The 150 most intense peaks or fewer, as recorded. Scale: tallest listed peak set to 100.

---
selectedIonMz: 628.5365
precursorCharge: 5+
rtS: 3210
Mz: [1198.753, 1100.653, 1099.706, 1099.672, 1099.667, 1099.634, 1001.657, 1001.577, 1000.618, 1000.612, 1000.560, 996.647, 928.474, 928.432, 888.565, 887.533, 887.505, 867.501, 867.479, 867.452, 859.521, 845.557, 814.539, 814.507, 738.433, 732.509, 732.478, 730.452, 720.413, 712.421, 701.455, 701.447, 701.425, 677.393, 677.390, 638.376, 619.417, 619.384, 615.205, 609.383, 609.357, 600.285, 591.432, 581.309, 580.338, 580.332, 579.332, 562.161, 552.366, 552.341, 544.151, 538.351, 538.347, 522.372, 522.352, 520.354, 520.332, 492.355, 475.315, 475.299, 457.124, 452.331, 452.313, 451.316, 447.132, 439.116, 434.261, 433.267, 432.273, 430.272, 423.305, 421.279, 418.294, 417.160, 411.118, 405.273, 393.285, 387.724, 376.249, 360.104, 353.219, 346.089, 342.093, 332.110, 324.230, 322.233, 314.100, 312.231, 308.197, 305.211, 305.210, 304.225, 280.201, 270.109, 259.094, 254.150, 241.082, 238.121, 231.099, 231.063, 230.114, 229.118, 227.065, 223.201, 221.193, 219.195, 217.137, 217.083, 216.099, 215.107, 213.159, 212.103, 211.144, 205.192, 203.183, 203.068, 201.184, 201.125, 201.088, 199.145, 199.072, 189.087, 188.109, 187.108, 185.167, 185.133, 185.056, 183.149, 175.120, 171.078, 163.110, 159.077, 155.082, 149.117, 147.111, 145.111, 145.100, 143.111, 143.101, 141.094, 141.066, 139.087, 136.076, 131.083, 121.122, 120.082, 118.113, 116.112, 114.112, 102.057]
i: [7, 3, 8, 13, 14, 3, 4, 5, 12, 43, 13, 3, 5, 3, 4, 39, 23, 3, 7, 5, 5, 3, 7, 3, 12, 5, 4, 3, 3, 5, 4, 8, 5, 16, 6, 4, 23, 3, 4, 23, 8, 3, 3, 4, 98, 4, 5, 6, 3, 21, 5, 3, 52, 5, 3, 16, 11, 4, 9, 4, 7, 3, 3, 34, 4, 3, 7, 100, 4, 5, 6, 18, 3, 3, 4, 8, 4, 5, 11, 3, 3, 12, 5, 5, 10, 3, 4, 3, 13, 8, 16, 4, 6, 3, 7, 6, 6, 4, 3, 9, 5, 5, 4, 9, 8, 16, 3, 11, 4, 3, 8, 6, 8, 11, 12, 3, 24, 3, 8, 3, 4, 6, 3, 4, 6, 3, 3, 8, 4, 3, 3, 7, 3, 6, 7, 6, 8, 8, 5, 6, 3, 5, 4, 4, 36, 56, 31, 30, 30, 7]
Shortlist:
  (+304.21)-QFPPILVVLASAASEDDDVEEASK(+304.21), very strong, 99%
Formula: C125[13C]14H224N32[15N]2O47; Calculated mass: 3137.6593 Da; Mass error: -4.2 ppm; Protein match: VWFA domain-containing protein (COL6A6, A0ABI7ZNB0); Residues: 132-155; Observed mass: 3137.646 Da
Peak labels:
| m/z | ion |
|---|---|
| 114.112 | reporter |
| 116.112 | reporter |
| 118.113 | reporter |
| 121.122 | reporter |
| 131.083 | int. AS-CO |
| 141.066 | int. AS-H2O |
| 159.077 | int. AS |
| 183.149 | int. PI-CO |
| 189.087 | int. SE-CO |
| 199.072 | int. SE-H2O |
| 199.145 | int. VV |
| 201.088 | int. EA |
| 211.144 | int. PI |
| 212.103 | int. ASA-H2O |
| 213.159 | int. LV |
| 217.083 | int. SE |
| 229.118 | int. VE |
| 230.114 | int. ASA |
| 231.099 | int. EE-CO |
| 241.082 | int. EE-H2O |
| 259.094 | int. EE |
| 305.211 | cleaved tag |
| 308.197 | int. PPI |
| 314.100 | int. SED-H2O |
| 324.230 | int. PIL |
| 332.110 | int. SED |
| 342.093 | int. EDD-H2O |
| 346.089 | int. DDD |
| 360.104 | int. EDD |
| 405.273 | a1 |
| 417.160 | int. EEAS |
| 421.279 | int. PPIL |
| 433.267 | b1 |
| 447.132 | int. SEDD |
| 451.316 | y1 |
| 520.332 | y2-H2O |
| 538.347 | y2 |
| 552.341 | a2 |
| 580.338 | b2 |
| 609.383 | y3 |
| 619.417 | int. PPILVV |
| 677.393 | b3 |
| 720.413 | y4-H2O |
| 738.433 | y4 |
| 867.479 | y5 |
| 887.533 | b5 |
| 1000.612 | b6 |
| 1099.672 | b7 |
| 1198.753 | b8 |

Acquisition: Source organism: Felis catus. Sample conditions: time: 7 days post-infection. For digestion, trypsin was used. Acquired on TripleTOF 5600.